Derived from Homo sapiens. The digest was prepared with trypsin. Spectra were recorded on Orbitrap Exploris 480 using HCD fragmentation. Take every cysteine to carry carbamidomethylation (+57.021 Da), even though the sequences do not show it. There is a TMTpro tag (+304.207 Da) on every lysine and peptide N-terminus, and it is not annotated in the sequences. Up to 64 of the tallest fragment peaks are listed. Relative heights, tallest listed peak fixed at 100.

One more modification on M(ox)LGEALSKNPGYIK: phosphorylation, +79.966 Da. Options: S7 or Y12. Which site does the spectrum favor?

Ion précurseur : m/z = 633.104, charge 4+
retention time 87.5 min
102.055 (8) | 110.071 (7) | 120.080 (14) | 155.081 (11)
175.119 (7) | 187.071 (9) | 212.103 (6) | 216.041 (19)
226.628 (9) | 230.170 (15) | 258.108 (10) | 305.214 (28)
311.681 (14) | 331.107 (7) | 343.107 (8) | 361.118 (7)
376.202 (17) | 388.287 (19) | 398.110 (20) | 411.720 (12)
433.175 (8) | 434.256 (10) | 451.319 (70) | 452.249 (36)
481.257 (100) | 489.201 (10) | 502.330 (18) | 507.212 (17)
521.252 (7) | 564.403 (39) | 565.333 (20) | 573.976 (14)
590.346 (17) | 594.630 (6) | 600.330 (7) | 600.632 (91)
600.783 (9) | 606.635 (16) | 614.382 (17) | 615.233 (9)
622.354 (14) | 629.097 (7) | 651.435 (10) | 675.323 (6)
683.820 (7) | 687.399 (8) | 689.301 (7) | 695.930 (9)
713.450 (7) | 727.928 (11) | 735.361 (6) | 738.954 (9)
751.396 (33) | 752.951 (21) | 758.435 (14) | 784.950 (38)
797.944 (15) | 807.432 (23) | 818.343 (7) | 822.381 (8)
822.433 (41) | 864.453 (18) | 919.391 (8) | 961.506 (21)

The site turns out to be Y12: M(ox)LGEALSKNPGY(ph)IK. The signal assigned to y5 2+ at 481.257, b9 2+ at 784.950 and y3 at 807.432 is compatible with Y12 and not with S7.

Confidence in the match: very strong
Explained peaks: 451.319 [y1], 564.403 [y2], 807.432 [y3], 864.453 [y4], 961.506 [y5], 481.257 [y5 2+], 797.944 [y8 2+], 452.249 [b1], 565.333 [b2], 622.354 [b3], 751.396 [b4], 822.433 [b5], 727.928 [b8 2+], 784.950 [b9 2+], 687.399 [b4-CH4SO], 758.435 [b5-CH4SO], 155.081 [int(PG)], 187.071 [int(GE)], 212.103 [int(NP)], 258.108 [int(GEA)], 398.110 [int(PGY(ph))], 102.055 [immonium E], 216.041 [immonium Y(ph)], 305.214 [cleaved tag]